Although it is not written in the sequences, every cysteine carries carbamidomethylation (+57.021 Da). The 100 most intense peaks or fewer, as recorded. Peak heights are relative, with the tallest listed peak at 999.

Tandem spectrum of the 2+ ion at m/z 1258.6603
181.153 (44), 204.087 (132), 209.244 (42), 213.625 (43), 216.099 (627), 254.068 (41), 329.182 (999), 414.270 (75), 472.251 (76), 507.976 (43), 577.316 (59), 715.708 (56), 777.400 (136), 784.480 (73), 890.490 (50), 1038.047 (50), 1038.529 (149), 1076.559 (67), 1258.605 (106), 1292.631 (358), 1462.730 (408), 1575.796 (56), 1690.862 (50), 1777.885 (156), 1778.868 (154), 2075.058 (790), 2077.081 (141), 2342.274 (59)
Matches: {"TNLLPSLSDLGLSEWLAETDLTK": 0.99}
PTMs: none | Chemical formula: C112H182N26O39 | Calculated mass: 2515.3058 Da | Precursor error: +0.1 ppm | Backbone bonds with an ion: 12 of 22 | Neutral mass: 2515.306 Da | Order not fixed by the main ion series: T1-N2, P5-L7, G11-L12, S13-E14, A17-E18, T19-K23
Fragment annotation:
| m/z | ion |
|---|---|
| 216.099 | b2 |
| 329.182 | b3 |
| 577.316 | y5 |
| 777.400 | y7 |
| 890.490 | y8 |
| 1038.047 | y19 2+ |
| 1076.559 | y9 |
| 1292.631 | y11 |
| 1462.730 | y13 |
| 1575.796 | y14 |
| 1690.862 | y15 |
| 1777.885 | y16 |
| 2075.058 | y19 |

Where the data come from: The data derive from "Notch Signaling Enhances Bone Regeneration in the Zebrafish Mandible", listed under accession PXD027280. Source organism: Danio rerio. Experimental condition: material: regenerating mandible tissue. Protease: trypsin. The measurements were made on Q Exactive HF. Where isotope peaks gave a fragment's charge, it was converted to its singly charged m/z.